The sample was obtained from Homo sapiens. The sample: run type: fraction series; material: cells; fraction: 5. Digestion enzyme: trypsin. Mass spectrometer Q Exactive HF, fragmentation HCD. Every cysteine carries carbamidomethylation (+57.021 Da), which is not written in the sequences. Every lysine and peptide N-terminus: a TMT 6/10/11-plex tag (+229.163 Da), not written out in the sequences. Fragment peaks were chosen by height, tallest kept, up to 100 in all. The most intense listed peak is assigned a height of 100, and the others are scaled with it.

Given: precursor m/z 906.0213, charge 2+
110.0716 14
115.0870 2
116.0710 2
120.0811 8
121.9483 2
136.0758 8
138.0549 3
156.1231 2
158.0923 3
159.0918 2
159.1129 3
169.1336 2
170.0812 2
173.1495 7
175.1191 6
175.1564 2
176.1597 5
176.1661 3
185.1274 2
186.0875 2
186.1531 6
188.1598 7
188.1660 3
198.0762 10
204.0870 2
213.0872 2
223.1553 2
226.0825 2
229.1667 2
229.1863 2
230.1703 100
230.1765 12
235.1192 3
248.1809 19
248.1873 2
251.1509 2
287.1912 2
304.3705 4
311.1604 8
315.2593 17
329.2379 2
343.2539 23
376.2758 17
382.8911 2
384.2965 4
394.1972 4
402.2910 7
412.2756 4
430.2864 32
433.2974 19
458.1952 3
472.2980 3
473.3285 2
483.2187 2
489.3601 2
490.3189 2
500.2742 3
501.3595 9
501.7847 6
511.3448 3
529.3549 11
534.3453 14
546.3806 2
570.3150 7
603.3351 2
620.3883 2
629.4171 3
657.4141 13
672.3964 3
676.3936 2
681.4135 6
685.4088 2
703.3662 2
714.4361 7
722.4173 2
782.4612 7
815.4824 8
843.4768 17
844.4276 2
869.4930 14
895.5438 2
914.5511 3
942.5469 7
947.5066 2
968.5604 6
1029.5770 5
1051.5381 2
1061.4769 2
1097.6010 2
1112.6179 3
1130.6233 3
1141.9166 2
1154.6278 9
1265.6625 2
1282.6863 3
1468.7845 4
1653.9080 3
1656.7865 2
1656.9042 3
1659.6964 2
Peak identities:
230.1703  cleaved tag
430.2864  b2
343.2539  b1
433.2974  y2
376.2758  y1
315.2593  a1
843.4768  b6
869.4930  y6
534.3453  y3
657.4141  b4
529.3549  b3
501.3595  a3
1154.6278  y9
120.0811  immonium F
815.4824  a6
714.4361  b5
402.2910  a2
942.5469  b7
782.4612  y5
681.4135  y4
968.5604  y7
1029.5770  b8
412.2756  b2-H2O
1468.7845  y12
1112.6179  b9-H2O
914.5511  a7
511.3448  b3-H2O
158.0923  internal QG-CO
1130.6233  b9
629.4171  a4
1282.6863  y10
186.0875  internal QG
1265.6625  y10-NH3
1097.6010  y8
Match: LSVQGEVSTFTGK - 0.99
PTMs: only the fixed ones | Elemental formula: C75[13C]8H137N17[15N]2O25 | Calculated mass: 1810.0242 Da | Mass error: +2.1 ppm | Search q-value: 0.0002 | Neutral mass: 1810.028 Da